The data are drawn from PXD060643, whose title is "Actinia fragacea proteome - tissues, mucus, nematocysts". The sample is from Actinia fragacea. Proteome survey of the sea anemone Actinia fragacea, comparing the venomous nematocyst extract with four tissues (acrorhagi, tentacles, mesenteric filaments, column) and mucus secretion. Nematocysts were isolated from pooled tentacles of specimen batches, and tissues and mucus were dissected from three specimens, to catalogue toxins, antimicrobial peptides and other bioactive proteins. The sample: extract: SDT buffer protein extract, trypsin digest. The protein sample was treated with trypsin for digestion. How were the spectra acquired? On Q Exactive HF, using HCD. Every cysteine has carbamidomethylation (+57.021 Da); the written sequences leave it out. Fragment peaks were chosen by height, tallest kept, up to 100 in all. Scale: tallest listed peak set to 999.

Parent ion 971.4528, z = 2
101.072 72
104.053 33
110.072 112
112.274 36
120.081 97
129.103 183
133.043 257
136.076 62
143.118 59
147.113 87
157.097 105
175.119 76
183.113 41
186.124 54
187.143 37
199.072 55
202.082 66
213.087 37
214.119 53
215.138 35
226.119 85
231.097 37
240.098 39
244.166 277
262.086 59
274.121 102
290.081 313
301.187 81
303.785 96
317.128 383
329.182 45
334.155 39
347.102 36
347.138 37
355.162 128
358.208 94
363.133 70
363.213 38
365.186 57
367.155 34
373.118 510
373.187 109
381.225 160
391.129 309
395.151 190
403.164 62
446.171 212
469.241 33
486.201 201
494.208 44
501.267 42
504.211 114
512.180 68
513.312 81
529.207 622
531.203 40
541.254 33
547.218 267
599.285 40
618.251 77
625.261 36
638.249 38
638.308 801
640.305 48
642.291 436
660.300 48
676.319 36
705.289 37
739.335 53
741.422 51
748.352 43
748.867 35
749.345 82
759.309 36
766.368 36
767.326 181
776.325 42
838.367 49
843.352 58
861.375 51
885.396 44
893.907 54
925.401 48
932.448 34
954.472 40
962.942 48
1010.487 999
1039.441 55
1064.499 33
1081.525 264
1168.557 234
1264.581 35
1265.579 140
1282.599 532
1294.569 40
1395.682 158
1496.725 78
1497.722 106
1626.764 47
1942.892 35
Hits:
- [+43.0058]-ICETINSAPFQPCHPK, probability 0.90
Theoretical neutral mass: 1940.8873 Da
Matched intensity: 76%
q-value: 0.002
Protein match: Mucin-5AC-like (LOC116293413, A0A6P8HLS4)
Location: 752-767
Neutral mass: 1940.891 Da
Residues the ladder does not order: P9-F10
Peak assignments: {"147.113": "y(1)+ +K", "244.166": "y(2)+ +P", "381.225": "y(3)+ +H", "541.254": "y(4)+ +C", "638.308": "y(5)+ +P", "766.368": "y(6)+ +Q", "1010.487": "y(8)+ +PF", "1081.525": "y(9)+ +A", "1168.557": "y(10)+ +S", "1282.599": "y(11)+ +N", "1395.682": "y(12)+ +I", "1496.725": "y(13)+ +T", "748.867": "y(13)++", "157.097": "b(1)+ +[+43.0058]-I", "317.128": "b(2)+ +C", "446.171": "b(3)+ +E", "547.218": "b(4)+ +T", "660.300": "b(5)+ +I", "861.375": "b(7)+ +NS", "363.213": "y(3)-H2O+", "749.345": "y(6)-NH3+", "1064.499": "y(9)-NH3+", "1264.581": "y(11)-H2O+", "1265.579": "y(11)-NH3+", "529.207": "b(4)-H2O+", "642.291": "b(5)-H2O+", "129.103": "a(1)+", "962.942": "precursor-NH3++", "187.143": "internal TI-CO", "202.082": "internal NS", "213.087": "internal ET-H2O", "215.138": "internal TI", "226.119": "internal QP", "231.097": "internal ET", "262.086": "internal CE-CO", "290.081": "internal CE", "329.182": "internal TIN", "373.118": "internal CET-H2O", "373.187": "internal PFQ", "391.129": "internal CET", "395.151": "internal PCH", "504.211": "internal CETI", "767.326": "internal PFQPCH", "101.072": "immonium Q", "110.072": "immonium H", "120.081": "immonium F", "133.043": "immonium C(cam)", "1497.722": "y(13)+ isotope"}